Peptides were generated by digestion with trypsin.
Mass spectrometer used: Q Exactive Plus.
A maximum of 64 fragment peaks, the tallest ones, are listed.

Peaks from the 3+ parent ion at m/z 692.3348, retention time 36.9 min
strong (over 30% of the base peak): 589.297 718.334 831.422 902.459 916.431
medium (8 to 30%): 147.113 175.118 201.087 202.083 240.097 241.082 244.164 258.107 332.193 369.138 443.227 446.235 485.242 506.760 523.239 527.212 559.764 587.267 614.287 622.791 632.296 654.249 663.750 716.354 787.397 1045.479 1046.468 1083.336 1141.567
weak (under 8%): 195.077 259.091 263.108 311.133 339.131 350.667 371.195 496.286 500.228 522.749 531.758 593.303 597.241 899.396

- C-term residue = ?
  Lysine, K.

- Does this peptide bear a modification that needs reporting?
  None to report.

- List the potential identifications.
  KKEENSAEEQALEEQNAK (confident)

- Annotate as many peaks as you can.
  147.113: y1+, 201.087: internal AE, 202.083: internal NS, 240.097: internal EQ-H2O, 241.082: internal EE-H2O, 258.107: internal EQ, 259.091: internal EE, 332.193: y3+, 350.667: y6-H2O++, 443.227: y4-NH3+, 506.760: y9-H2O++, 523.239: b9++, 587.267: b10++, 589.297: y5+, 614.287: b11-NH3++, 622.791: b11++, 716.354: b6+, 718.334: y6+, 787.397: b7+, 831.422: y7+, 899.396: b8-NH3+, 902.459: y8+, 916.431: b8+, 1045.479: b9+, 1141.567: y10-H2O+